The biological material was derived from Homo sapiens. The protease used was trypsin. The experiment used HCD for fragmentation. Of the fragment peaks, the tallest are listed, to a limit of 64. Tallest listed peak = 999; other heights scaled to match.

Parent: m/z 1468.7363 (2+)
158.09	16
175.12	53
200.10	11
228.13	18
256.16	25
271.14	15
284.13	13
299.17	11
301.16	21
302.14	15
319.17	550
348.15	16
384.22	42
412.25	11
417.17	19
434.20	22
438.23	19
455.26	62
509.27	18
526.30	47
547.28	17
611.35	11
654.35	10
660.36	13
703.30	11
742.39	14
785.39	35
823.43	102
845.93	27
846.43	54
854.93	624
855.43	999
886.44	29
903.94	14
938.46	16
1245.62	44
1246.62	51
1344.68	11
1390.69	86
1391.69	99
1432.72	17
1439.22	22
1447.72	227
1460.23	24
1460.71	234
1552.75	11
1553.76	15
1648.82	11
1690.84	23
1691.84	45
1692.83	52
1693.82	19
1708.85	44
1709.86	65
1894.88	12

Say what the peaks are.
y1	175.12
y3	319.17
y4	434.20
y5	547.28
y6	660.36
y7	823.43
y8	938.46
y15	1708.85
y15++	854.93
b2	256.16
b3	384.22
b4	455.26
b5	526.30
b6	654.35
b7	785.39
y1-NH3	158.09
y3-H2O	301.16
y3-NH3	302.14
y4-NH3	417.17
y11-NH3	1245.62
y12-NH3	1344.68
y15-H2O	1690.84
y15-NH3	1691.84
y15-H2O++	845.93
y15-NH3++	846.43
b4-NH3	438.23
b5-NH3	509.27
int(QA)	200.10
int(VQ)	228.13
int(QAA)	271.14
int(VQA)	299.17
int(PYS)	348.15
y15++ M+1	855.43
y11-NH3 M+1	1246.62
y15-NH3 M+1	1692.83
y15 M+1	1709.86

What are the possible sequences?
[Carbamyl]-LVQAAQMLQSDPYSVPARDYLIDGSR
Est. probability: 99%